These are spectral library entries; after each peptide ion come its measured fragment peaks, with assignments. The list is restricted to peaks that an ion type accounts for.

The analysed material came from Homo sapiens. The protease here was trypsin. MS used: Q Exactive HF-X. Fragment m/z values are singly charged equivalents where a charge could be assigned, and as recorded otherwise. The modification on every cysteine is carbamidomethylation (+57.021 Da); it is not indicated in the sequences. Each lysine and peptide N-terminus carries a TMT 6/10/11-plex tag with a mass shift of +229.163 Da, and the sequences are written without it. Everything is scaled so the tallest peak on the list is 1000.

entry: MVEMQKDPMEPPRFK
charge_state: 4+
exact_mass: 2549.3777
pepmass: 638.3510
ms2:
  - {mz: 102.06, intensity: 58, ion: "immonium E"}
  - {mz: 104.05, intensity: 45, ion: "immonium M"}
  - {mz: 120.08, intensity: 112, ion: "immonium F"}
  - {mz: 230.17, intensity: 1000, ion: "whole tag"}
  - {mz: 333.22, intensity: 65, ion: "a(1)"}
  - {mz: 361.21, intensity: 120, ion: "b(1)"}
  - {mz: 376.28, intensity: 278, ion: "y(1)"}
  - {mz: 460.28, intensity: 82, ion: "b(2)"}
  - {mz: 473.29, intensity: 44, ion: "KD internal"}
  - {mz: 523.35, intensity: 114, ion: "y(2)"}
  - {mz: 589.32, intensity: 131, ion: "b(3)"}
  - {mz: 601.35, intensity: 43, ion: "QKD internal"}
  - {mz: 720.36, intensity: 54, ion: "b(4)"}
  - {mz: 759.48, intensity: 141, ion: "y(4)-17"}
  - {mz: 776.50, intensity: 48, ion: "y(4)"}
  - {mz: 856.53, intensity: 237, ion: "y(5)-17"}
  - {mz: 873.55, intensity: 880, ion: "y(5)"}
  - {mz: 1205.68, intensity: 73, ion: "b(6)"}
  - {mz: 1230.69, intensity: 783, ion: "y(8)"}
  - {mz: 1320.71, intensity: 609, ion: "b(7)"}
  - {mz: 1548.81, intensity: 55, ion: "b(9)"}
  - {mz: 1649.85, intensity: 45, ion: "a(10)"}
  - {mz: 1677.85, intensity: 115, ion: "b(10)"}
  - {mz: 2550.39, intensity: 260, ion: "precursor"}
Confidence: near certain, 99%

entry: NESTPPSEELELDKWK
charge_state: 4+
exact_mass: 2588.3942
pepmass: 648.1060
ms2:
  - {mz: 102.06, intensity: 91, ion: "immonium E"}
  - {mz: 230.17, intensity: 1000, ion: "whole tag"}
  - {mz: 344.22, intensity: 147, ion: "b(1)"}
  - {mz: 376.28, intensity: 202, ion: "y(1)"}
  - {mz: 473.26, intensity: 164, ion: "b(2)"}
  - {mz: 542.28, intensity: 116, ion: "b(3)-18"}
  - {mz: 560.29, intensity: 235, ion: "b(3)"}
  - {mz: 562.36, intensity: 104, ion: "y(2)"}
  - {mz: 633.34, intensity: 158, ion: "a(4)"}
  - {mz: 643.33, intensity: 208, ion: "b(4)-18"}
  - {mz: 661.34, intensity: 472, ion: "b(4)"}
  - {mz: 919.62, intensity: 315, ion: "y(3)"}
  - {mz: 1034.64, intensity: 141, ion: "y(4)"}
  - {mz: 1147.73, intensity: 230, ion: "y(5)"}
  - {mz: 1276.77, intensity: 207, ion: "y(6)"}
  - {mz: 1389.85, intensity: 169, ion: "y(7)"}
  - {mz: 1734.97, intensity: 101, ion: "y(10)"}
  - {mz: 1832.03, intensity: 161, ion: "y(11)"}
Confidence: near certain, 99%

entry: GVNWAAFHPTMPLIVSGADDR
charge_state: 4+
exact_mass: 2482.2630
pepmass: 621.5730
ms2:
  - {mz: 104.05, intensity: 91, ion: "immonium M"}
  - {mz: 110.07, intensity: 654, ion: "immonium H"}
  - {mz: 120.08, intensity: 324, ion: "immonium F"}
  - {mz: 158.09, intensity: 141, ion: "y(1)-17"}
  - {mz: 171.11, intensity: 155, ion: "PT-28 internal"}
  - {mz: 175.12, intensity: 646, ion: "y(1)"}
  - {mz: 181.10, intensity: 103, ion: "PT-18 internal"}
  - {mz: 199.11, intensity: 99, ion: "PT internal"}
  - {mz: 230.17, intensity: 558, ion: "whole tag"}
  - {mz: 273.12, intensity: 93, ion: "y(2)-17"}
  - {mz: 290.15, intensity: 797, ion: "y(2)"}
  - {mz: 500.30, intensity: 110, ion: "b(3)"}
  - {mz: 533.23, intensity: 396, ion: "y(5)"}
  - {mz: 686.38, intensity: 129, ion: "b(4)"}
  - {mz: 719.33, intensity: 346, ion: "y(7)"}
  - {mz: 757.42, intensity: 338, ion: "b(5)"}
  - {mz: 814.41, intensity: 147, ion: "y(8)-18"}
  - {mz: 828.46, intensity: 574, ion: "b(6)"}
  - {mz: 947.53, intensity: 98, ion: "a(7)"}
  - {mz: 975.53, intensity: 765, ion: "b(7)"}
  - {mz: 1084.59, intensity: 330, ion: "a(8)"}
  - {mz: 1112.59, intensity: 1000, ion: "b(8)"}
  - {mz: 1292.68, intensity: 691, ion: "b(10)-18"}
  - {mz: 1310.69, intensity: 601, ion: "b(10)"}
  - {mz: 1413.73, intensity: 203, ion: "a(11)"}
  - {mz: 1423.72, intensity: 422, ion: "b(11)-18"}
  - {mz: 1441.73, intensity: 468, ion: "b(11)"}
  - {mz: 1538.78, intensity: 115, ion: "b(12)"}
  - {mz: 1623.87, intensity: 127, ion: "a(13)"}
  - {mz: 1651.87, intensity: 203, ion: "b(13)"}
Confidence: near certain, 99%